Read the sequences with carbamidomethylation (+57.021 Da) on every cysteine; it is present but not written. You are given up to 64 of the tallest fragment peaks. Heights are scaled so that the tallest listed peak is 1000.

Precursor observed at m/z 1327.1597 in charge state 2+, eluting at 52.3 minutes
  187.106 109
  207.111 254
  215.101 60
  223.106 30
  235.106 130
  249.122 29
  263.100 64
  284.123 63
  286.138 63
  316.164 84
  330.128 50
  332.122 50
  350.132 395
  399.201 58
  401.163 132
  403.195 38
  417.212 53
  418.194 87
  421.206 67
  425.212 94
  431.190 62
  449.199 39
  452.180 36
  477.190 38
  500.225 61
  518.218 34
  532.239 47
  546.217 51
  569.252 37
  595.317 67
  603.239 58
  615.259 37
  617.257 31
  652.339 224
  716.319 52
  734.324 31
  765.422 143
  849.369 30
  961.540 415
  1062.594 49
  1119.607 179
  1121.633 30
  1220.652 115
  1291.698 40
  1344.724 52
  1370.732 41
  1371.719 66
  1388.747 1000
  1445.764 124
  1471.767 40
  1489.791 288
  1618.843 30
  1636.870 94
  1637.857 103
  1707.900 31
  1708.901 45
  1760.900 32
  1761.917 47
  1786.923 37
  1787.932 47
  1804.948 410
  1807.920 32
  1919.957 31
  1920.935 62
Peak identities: 425.212 y3 | 595.317 y5 | 652.339 y6 | 765.422 y7 | 961.540 y9 | 1062.594 y10 | 1119.607 y11 | 1220.652 y12 | 1291.698 y13 | 1388.747 y14 | 1489.791 y15 | 1636.870 y16 | 1707.900 y17 | 1804.948 y18 | 1919.957 y19 | 235.106 b2 | 350.132 b3 | 449.199 b4 | 734.324 b7 | 849.369 b8 | 1370.732 y14-H2O | 1371.719 y14-NH3 | 1471.767 y15-H2O | 1618.843 y16-H2O | 1786.923 y18-H2O | 1787.932 y18-NH3 | 332.122 b3-H2O | 431.190 b4-H2O | 546.217 b5-H2O | 603.239 b6-H2O | 716.319 b7-H2O | 207.111 a2 | 421.206 a4 | 187.106 int DV-CO | 215.101 int DV | 249.122 int FT | 263.100 int FD | 284.123 int DPA | 286.138 int DGL | 316.164 int PAF | 330.128 int DVD | 401.163 int DGLD | 417.212 int PAFT | 1708.901 y17 13C
Candidate: SFDVDGLDPAFTPATGTPVLGGLSYR
Assignment confidence: almost certain
Molecular formula: C120H181N29O39 | Matched intensity: 84% | Bonds covered: 18 of 25 | Measured neutral mass: 2652.305 Da | Specificity: one end was not made by the enzyme

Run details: The sample was digested using trypsin. Fragmented by HCD.